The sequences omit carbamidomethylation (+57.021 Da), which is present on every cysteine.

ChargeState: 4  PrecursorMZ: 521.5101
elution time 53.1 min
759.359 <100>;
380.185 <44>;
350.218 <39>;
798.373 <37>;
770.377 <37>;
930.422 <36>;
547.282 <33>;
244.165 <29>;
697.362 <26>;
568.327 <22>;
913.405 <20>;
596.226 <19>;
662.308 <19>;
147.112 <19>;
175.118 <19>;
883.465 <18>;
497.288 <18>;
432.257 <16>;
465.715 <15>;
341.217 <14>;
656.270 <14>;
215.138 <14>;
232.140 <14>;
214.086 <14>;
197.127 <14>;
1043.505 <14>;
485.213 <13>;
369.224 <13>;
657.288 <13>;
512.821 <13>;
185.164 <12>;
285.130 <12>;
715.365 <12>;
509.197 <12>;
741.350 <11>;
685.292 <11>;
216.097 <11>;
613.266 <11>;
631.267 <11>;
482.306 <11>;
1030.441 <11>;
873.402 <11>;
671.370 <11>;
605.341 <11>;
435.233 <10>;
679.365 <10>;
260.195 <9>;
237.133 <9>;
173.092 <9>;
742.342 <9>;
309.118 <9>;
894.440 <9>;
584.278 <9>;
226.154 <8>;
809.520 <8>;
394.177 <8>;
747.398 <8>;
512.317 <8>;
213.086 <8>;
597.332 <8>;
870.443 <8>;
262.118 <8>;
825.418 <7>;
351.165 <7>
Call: IVHFAEQSQLGNPDDREK (0.99)
Chemical formula: C89H139N27O31; Calculated monoisotopic mass: 2082.0130 Da; Share of listed intensity explained: 51%; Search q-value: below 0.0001; From protein: Innexin (inx, A0A8S3PUB8); Organism: Mytilus edulis; Neutral mass: 2082.011 Da; Residues whose order the peaks leave open: I1-H3, S8-Q9, R16-E17
Fragment ions:
147.112,y1+
432.257,y3+
547.282,y4+
662.308,y5+
759.359,y6+
380.185,y6++
873.402,y7+
930.422,y8+
465.715,y8++
1043.505,y9+
350.218,b3+
497.288,b4+
568.327,b5+
697.362,b6+
825.418,b7+
741.350,y6-H2O+
742.342,y6-NH3+
913.405,y8-NH3+
679.365,b6-H2O+
894.440,b8-H2O+
185.164,a2+
213.086,internal PD
216.097,internal QS
237.133,internal VH
485.213,internal HFAE

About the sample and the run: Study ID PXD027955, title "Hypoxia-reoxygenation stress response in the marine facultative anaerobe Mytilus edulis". The sample material stems from Mytilus edulis. The protease here was trypsin. Acquired on Q Exactive.